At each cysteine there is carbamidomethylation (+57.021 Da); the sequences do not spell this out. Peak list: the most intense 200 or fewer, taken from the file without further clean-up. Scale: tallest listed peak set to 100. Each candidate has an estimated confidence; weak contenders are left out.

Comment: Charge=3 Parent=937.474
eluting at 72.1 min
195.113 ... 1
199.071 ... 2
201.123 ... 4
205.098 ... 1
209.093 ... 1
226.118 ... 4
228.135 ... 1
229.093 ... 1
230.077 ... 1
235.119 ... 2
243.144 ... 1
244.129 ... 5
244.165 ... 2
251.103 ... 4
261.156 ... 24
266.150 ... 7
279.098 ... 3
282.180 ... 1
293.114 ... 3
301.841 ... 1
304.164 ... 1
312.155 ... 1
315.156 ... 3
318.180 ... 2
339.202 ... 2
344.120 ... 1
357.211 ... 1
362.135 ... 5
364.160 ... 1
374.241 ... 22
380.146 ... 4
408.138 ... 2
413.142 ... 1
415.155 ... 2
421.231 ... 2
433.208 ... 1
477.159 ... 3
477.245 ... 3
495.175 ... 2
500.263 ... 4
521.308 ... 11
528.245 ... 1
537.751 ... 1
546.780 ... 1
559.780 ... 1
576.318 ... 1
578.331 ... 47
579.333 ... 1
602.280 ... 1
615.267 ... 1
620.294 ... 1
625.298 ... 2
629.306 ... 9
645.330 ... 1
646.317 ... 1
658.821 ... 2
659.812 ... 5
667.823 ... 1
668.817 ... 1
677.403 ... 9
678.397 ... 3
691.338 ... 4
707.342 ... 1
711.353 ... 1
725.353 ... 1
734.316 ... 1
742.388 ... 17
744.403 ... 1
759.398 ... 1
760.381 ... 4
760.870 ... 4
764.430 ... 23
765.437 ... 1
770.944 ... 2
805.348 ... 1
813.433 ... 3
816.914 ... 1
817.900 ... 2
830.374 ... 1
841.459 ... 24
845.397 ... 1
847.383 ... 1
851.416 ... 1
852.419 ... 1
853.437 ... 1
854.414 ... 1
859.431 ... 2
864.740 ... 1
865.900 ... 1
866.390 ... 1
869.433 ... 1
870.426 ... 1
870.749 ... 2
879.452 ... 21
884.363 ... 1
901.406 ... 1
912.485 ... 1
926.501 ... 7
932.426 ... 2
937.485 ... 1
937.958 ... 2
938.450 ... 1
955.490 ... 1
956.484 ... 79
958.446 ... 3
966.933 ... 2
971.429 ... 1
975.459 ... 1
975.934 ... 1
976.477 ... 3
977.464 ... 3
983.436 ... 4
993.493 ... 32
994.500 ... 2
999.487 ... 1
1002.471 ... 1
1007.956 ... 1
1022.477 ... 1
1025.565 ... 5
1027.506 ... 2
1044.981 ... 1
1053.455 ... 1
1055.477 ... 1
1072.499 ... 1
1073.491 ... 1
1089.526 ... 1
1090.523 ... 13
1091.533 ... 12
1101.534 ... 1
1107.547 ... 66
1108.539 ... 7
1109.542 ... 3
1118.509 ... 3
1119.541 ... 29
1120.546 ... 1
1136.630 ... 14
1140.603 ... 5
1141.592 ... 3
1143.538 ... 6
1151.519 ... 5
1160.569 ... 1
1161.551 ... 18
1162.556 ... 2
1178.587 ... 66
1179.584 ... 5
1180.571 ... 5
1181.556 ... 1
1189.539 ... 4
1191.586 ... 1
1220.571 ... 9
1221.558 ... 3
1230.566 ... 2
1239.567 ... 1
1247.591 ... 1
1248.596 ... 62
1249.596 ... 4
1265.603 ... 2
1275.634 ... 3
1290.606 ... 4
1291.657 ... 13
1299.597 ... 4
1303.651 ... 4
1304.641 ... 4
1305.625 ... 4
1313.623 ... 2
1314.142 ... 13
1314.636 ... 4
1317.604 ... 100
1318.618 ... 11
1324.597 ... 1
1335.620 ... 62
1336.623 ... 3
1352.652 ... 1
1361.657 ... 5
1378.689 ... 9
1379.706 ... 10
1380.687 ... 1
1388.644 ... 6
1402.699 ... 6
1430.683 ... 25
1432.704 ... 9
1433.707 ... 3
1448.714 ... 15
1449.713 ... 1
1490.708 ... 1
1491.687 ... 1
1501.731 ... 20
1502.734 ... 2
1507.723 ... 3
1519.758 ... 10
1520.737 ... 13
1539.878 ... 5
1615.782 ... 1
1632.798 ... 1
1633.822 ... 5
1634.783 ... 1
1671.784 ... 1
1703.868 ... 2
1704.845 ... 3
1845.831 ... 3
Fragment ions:
mz,ion
261.156,y2
374.241,y3
521.308,y4
578.331,y5
677.403,y6
339.202,y6++
764.430,y7
879.452,y8
993.493,y9
1107.547,y10
1178.587,y11
1291.657,y12
1378.689,y13
1507.723,y14
999.487,y18++
1313.623,y24++
282.180,b3
813.433,b8
926.501,b9
1025.565,b10
1140.603,b11
1303.651,b12
1432.704,b13
1519.758,b14
760.381,b14++
1632.798,b15
816.914,b15++
1703.868,b16
1275.634,b24++
243.144,y2-H2O
244.129,y2-NH3
357.211,y3-NH3
976.477,y9-NH3
1089.526,y10-H2O
1090.523,y10-NH3
1160.569,y11-H2O
1161.551,y11-NH3
1361.657,y13-NH3
1490.708,y14-NH3
1304.641,y24-H2O++
1501.731,b14-H2O
1615.782,b15-NH3
195.113,PP internal
201.123,SL internal
205.098,GF internal
228.135,LN internal
229.093,NN internal
230.077,ND internal
235.119,PH internal
251.103,DY-CO internal
266.150,APP internal
279.098,DY internal
293.114,YE internal
304.164,VGF internal
318.180,GFL internal
344.120,NND internal
362.135,YES-H2O internal
364.160,PHQ[Deamidated] internal
380.146,YES internal
408.138,DYE internal
415.155,ANND internal
477.245,PHQ[Deamidated]I internal
495.175,DYES internal
500.263,PPAPH internal
576.318,PHQ[Deamidated]IV internal
629.306,PPAPHQ[Deamidated] internal
691.338,PHQ[Deamidated]IVD internal
579.333,y5 M+1
765.437,y7 M+1
994.500,y9 M+1
1091.533,y10-NH3 M+1
1162.556,y11-NH3 M+1
1179.584,y11 M+1
1433.707,b13 M+1
1502.734,b14-H2O M+1
Candidate: IAPPAPHQ[Deamidated]IVDYESLANNDSVGFLNK
Reliability: 70%
Observed mass: 2809.400 Da

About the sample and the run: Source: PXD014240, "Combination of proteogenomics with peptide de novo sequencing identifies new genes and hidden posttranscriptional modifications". organism=Sordaria macrospora. Protein cleavage by trypsin.